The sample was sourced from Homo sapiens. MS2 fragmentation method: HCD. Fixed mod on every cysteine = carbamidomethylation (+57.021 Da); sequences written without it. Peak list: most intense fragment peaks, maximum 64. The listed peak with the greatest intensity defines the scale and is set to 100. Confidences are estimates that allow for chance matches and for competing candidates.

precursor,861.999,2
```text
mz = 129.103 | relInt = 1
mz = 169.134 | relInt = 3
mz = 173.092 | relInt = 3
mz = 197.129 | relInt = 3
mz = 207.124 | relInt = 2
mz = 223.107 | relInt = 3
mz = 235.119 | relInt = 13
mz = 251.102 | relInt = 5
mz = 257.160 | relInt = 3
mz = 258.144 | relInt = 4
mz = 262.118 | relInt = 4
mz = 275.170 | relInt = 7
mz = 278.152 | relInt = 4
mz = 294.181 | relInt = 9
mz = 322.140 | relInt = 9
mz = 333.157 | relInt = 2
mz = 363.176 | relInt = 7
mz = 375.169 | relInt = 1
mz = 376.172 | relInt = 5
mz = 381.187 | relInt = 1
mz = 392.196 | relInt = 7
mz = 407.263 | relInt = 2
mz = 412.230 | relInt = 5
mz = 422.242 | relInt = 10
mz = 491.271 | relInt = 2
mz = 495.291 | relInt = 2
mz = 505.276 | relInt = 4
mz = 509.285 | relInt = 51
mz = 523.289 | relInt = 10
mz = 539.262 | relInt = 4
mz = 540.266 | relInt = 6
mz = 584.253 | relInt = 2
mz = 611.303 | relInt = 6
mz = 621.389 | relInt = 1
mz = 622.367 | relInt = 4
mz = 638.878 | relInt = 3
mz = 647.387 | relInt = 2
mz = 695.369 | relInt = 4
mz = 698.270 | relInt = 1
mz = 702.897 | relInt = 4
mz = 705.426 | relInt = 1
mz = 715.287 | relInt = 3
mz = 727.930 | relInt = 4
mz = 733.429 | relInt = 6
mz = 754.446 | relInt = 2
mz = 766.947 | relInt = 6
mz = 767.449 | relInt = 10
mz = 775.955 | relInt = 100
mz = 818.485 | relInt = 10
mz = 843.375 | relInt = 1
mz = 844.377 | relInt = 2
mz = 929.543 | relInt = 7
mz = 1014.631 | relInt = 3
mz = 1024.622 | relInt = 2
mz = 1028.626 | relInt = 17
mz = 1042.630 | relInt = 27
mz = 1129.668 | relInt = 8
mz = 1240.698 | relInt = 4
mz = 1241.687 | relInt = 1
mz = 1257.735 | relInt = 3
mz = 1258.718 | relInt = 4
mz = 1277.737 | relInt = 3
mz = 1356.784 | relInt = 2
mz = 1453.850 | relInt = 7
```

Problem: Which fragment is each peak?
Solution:
129.103: y(1)-H2O+
169.134: int. PV-CO
173.092: b(2)+
197.129: int. PV
207.124: int. PH-CO
235.119: int. PH
257.160: y(2)-H2O+
258.144: y(2)-NH3+
275.170: y(2)+
294.181: int. PPV
363.176: int. PHQ
407.263: int. PLPV
412.230: y(3)+
422.242: int. PPVQ
491.271: y(4)-H2O+
509.285: y(4)+
523.289: int. PPVQT
622.367: y(5)+
695.369: b(7)+
766.947: y(14)-H2O++
767.449: y(14)-NH3++
775.955: y(14)++
818.485: y(7)+
1028.626: y(9)+
1129.668: y(10)+
1240.698: y(11)-NH3+
1257.735: y(11)+
1356.784: y(12)+
1453.850: y(13)+

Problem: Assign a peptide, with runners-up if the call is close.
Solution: TAPPVQTPLPVIPHQK (prob. 99%)